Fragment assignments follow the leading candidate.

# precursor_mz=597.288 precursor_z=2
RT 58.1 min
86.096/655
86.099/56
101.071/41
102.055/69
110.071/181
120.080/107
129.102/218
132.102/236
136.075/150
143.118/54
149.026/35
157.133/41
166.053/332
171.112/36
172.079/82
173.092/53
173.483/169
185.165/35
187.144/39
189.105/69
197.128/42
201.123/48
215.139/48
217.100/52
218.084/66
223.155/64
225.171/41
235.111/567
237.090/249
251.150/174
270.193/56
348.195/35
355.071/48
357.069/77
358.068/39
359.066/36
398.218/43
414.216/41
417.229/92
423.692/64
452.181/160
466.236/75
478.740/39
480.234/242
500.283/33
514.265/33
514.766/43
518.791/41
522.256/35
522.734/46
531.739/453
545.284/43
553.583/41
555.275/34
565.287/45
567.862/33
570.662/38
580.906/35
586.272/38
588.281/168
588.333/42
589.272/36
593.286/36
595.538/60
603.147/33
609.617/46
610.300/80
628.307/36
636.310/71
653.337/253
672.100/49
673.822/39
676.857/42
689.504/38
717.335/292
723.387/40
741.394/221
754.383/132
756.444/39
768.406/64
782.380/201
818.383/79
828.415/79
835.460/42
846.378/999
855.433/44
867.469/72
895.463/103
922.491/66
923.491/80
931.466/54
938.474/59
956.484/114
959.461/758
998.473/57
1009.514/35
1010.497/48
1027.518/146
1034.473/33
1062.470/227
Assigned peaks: imm(L/I) (86.096); imm(Q) (101.071); imm(E) (102.055); y1 (132.102); y2-H2O (217.100); y2 (235.111); b2 (270.193); y3 (348.195); b3 (417.229); b7++ (423.692); b8++ (480.234); b9-H2O++ (522.734); b9++ (531.739); b4 (545.284); precursor-CH4SO++ (565.287); precursor-H2O++ (588.281); b6-CH4SO (653.337); b6 (717.335); b7-CH4SO (782.380); a7 (818.383); b7 (846.378); b8-CH4SO (895.463); a8 (931.466); b8 (959.461); b9-CH4SO (998.473); a9 (1034.473); b9 (1062.470)
Proposed peptide: RLM(ox)QGDEICL
Confidence in the match: very strong, 99%
PTMs: oxidation on M3
Backbone bonds with an ion: 7 of 9
Measured neutral mass: 1192.561 Da

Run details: The sample was taken from Homo sapiens. Recorded for this sample: run type: fraction series; strain: SK-N-MC expressing HLA-A*02:01; material: cells; health: Ewing sarcoma; treatment: interferon gamma; dose: 100 IU/mL; time: 24 h; extract: HLA class I peptides (bb7.2 immunoprecipitation); fraction: 4. No protease was used to prepare these peptides. Spectra were recorded on Orbitrap Fusion using HCD fragmentation.